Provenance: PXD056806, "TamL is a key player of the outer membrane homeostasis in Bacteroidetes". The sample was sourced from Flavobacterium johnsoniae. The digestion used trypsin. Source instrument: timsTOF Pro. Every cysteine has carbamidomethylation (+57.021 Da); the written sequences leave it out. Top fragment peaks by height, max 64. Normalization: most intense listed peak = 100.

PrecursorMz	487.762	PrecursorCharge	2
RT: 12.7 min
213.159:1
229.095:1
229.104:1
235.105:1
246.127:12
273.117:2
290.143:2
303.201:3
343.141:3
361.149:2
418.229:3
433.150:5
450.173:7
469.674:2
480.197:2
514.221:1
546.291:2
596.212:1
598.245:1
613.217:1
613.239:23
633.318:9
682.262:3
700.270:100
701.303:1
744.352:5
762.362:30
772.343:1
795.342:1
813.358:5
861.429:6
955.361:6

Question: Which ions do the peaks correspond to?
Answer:
  546.291 y5
  633.318 y6
  762.362 y7
  861.429 y8
  213.159 b2
  744.352 y7-H2O

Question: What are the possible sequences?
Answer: LVESAEQAK
Confidence: confident, 99%
Other possibilities: -
Likely co-fragmented peptide: CISYCDR, charge 2, m/z 487.20; its peaks: y2 290.143, y3 450.173, y4 613.239, y5 700.270, y6 813.358